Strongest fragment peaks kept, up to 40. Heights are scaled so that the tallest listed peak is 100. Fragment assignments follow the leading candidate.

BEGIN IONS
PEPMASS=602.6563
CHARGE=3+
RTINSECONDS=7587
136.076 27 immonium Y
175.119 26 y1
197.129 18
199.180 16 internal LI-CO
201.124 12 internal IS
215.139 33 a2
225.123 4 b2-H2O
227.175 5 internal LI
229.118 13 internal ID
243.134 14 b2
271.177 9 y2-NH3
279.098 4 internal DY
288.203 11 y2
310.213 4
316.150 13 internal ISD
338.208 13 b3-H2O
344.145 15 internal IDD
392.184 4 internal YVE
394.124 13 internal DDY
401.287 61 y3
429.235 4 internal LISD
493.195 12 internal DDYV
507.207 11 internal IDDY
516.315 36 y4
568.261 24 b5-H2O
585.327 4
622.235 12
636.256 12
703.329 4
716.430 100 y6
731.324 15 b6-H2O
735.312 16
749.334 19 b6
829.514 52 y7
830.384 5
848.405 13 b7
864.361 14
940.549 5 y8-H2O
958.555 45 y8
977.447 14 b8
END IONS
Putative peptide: ELIDDYVELISDLIR [confident]
Mods: none; Monoisotopic mass: 1804.9458 Da; Explained intensity: 88%; Source protein: Transcriptional regulator MntR (mntR, Q8X7U4); Residues the ladder does not order: E1-L2, I3-Y6, I10-S11

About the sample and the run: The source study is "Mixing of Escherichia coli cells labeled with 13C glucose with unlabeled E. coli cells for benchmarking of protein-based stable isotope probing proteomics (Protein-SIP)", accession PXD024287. Sample organism: Escherichia coli. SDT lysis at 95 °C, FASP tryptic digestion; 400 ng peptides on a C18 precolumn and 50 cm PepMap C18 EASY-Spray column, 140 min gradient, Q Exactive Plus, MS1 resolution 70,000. Experimental condition: strain: K-12; material: cell pellet; medium: M9 minimal medium with glucose. Protease used: trypsin. Instrument = Q Exactive Plus; fragmentation = HCD.